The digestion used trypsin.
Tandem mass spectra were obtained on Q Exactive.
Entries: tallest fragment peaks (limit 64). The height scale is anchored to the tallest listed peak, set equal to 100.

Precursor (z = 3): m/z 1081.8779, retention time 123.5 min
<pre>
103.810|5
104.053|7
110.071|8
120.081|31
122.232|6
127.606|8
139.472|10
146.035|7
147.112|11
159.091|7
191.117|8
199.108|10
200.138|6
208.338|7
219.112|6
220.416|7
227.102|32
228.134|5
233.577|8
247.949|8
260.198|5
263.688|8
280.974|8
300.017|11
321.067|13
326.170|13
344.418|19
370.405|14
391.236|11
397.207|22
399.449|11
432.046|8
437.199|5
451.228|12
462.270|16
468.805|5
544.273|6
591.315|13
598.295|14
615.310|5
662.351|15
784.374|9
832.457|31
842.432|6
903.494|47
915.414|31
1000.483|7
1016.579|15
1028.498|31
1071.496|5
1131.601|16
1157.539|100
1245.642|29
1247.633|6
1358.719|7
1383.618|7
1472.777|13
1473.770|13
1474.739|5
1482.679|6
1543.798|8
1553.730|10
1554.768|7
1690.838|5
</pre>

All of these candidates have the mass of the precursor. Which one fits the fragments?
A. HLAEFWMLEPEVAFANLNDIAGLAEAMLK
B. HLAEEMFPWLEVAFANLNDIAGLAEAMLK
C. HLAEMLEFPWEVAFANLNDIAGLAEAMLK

Candidate A: HLAEFWMLEPEVAFANLNDIAGLAEAMLK. Totals of matched b and y ions: 21 for A, 18 for B and 18 for C.

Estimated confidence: 99%
Annotation: 1157.539 b9; 903.494 y9; 227.102 int(EP); 1028.498 b8; 120.081 Imm-F; 915.414 b7; 832.457 y8; 1245.642 y12; 397.207 int(PEVA); 1131.601 y11; 462.270 y4; 1016.579 y10; 662.351 y6; 598.295 b5; 591.315 y5; 1473.770 y14 iso1; 1472.777 y14; 326.170 int(PEV); 451.228 b4; 391.236 y3; 147.112 y1; 1553.730 b13; 199.108 int(EP-28); 784.374 b6; 1543.798 y15; 110.071 Imm-H; 191.117 int(AF-28); 159.091 Imm-W; 1358.719 y13; 104.053 Imm-M; 219.112 int(AF); 544.273 int(PEVAF); 200.138 int(NL-28); 228.134 int(NL); 260.198 y2; 615.310 int(PEVAFA)